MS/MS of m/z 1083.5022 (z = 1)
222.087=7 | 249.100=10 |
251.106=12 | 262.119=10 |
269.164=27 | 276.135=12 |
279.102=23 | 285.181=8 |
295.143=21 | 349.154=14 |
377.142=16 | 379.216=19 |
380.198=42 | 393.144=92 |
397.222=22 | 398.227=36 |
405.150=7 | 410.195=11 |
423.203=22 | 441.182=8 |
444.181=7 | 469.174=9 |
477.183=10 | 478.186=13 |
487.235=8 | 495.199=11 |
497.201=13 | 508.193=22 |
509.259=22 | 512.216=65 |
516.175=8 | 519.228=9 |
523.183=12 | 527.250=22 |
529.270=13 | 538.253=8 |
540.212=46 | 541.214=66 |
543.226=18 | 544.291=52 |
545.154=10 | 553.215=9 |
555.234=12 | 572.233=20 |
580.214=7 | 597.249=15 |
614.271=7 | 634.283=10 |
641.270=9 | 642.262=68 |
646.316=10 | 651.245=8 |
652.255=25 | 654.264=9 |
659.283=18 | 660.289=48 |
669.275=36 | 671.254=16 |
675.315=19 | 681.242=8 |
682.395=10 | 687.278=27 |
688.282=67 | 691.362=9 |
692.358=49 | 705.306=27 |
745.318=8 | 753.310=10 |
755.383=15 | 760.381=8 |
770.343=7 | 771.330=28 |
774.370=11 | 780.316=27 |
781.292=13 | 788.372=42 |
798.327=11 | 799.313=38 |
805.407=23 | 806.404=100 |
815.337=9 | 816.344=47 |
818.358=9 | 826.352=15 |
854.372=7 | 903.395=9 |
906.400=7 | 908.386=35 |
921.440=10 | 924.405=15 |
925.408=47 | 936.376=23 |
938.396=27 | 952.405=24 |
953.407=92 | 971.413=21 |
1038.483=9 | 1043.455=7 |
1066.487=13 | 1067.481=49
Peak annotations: 269.164 [y2 +HL], 397.222 [y3 +Q], 544.291 [y4 +F], 691.362 [y5 +F], 805.407 [y6 +N], 279.102 [b2 +YD], 393.144 [b3 +N], 540.212 [b4 +F], 687.278 [b5 +F], 815.337 [b6 +Q], 952.405 [b7 +H], 379.216 [y3-H2O], 788.372 [y6-NH3], 903.395 [y7-NH3], 523.183 [b4-NH3], 669.275 [b5-H2O], 798.327 [b6-NH3], 251.106 [a2], 512.216 [a4], 659.283 [a5], 924.405 [a7], 1066.487 [parent-NH3], 423.203 [int(FFQ)]
Best hit: YDNFFQHL (prob. 99%)
Formula: C52H66N12O14; Precursor mass error: +11.8 ppm; Backbone bonds with an ion: 6 of 7; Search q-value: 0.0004; Protein match: CLIP-associating protein 1 (CLASP1, Q7Z460); Position in protein: 359-366; Neutral mass: 1082.495 Da

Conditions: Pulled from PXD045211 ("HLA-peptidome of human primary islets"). The specimen is from Homo sapiens. Recorded for this sample: material: pancreatic islets; clinical group: non-diabetic donor; treatment: none (untreated); extract: HLA class I-bound peptides (W6/32 immunoprecipitation). These are peptides measured without any protease digest. The data come from timsTOF SCP.